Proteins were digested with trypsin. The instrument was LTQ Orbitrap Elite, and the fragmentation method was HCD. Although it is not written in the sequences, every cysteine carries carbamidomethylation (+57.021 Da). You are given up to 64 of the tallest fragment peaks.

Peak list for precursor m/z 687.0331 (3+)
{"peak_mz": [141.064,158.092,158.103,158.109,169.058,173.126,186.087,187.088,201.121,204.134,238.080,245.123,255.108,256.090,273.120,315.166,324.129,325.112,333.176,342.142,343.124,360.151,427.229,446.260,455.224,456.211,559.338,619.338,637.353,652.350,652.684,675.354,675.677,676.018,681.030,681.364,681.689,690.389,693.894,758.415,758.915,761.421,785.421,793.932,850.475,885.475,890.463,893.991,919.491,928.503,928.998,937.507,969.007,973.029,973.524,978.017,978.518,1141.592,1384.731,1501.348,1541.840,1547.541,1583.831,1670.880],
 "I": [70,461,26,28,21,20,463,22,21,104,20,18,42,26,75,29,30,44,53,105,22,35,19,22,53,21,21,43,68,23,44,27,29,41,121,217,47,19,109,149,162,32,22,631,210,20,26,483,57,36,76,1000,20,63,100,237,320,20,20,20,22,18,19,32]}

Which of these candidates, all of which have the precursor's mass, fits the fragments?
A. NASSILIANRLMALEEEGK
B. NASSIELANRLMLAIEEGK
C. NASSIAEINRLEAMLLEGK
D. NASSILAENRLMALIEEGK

Chosen: C (NASSIAEINRLEAMLLEGK).

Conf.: almost certain, 99%
Identified fragments: 937.507 -> y17++, 793.932 -> y14++, 893.991 -> y16++, 186.087 -> b2+, 158.092 -> a2+, 681.364 -> prec-NH3+++, 850.475 -> y15++, 758.915 -> y13++ iso1, 758.415 -> y13++, 681.030 -> prec-H2O+++, 693.894 -> y12++, 342.142 -> b4-H2O+, 204.134 -> y2+, 973.524 -> y18++ iso1, 928.998 -> y17-NH3++, 273.120 -> b3+, 637.353 -> y11++, 973.029 -> y18++, 333.176 -> y3+, 455.224 -> b5-H2O+, 255.108 -> b3-H2O+, 928.503 -> y17-H2O++, 360.151 -> b4+, 761.421 -> y7+, 315.166 -> y3-H2O+, 890.463 -> y8+, 256.090 -> b3-NH3+, 343.124 -> b4-NH3+, 785.421 -> y14-NH3++, 446.260 -> y4+, 559.338 -> y5+, 456.211 -> b5-NH3+, 201.121 -> internal-SI, 169.058 -> b2-NH3+, 885.475 -> y16-NH3++, 690.389 -> y6+, 245.123 -> a3+